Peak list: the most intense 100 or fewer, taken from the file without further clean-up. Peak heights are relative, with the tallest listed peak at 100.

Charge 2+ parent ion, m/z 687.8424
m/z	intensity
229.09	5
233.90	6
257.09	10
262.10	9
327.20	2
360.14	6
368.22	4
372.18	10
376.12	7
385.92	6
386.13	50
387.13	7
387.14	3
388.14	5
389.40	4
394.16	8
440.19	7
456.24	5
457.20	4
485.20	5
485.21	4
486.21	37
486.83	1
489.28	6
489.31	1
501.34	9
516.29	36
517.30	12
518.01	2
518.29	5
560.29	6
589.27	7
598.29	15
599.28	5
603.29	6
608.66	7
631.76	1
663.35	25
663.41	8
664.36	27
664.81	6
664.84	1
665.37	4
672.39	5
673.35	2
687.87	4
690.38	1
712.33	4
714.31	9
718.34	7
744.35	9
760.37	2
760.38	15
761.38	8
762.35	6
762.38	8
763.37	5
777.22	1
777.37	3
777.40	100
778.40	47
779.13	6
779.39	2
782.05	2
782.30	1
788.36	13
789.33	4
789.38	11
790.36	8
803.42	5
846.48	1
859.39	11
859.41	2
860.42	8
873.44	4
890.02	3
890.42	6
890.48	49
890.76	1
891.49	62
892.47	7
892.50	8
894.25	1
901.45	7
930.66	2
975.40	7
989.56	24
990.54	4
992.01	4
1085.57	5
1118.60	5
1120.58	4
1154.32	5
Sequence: C(+39.99)LEVLNFMLPR
How sure: 75%
Next best: anything else (prob. 25%)
Labelled peaks: 229.09 a2 | 327.20 int. VLN | 368.22 y3-NH3 | 386.13 b3 | 387.13 b3 M+1 | 456.24 int. EVLN | 485.20 b4 | 516.29 y4 | 598.29 b5 | 663.35 y5 | 712.33 b6 | 760.38 y6-NH3 | 761.38 y6-NH3 M+1 | 777.40 y6 | 778.40 y6 M+1 | 859.41 b7 | 873.44 y7-NH3 | 890.48 y7 | 989.56 y8 | 1118.60 y9

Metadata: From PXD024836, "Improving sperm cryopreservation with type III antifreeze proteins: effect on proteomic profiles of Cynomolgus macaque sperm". Recorded for this sample: organism: Macaca fascicularis; material: sperm. Proteins were digested with trypsin. Measured on timsTOF Pro.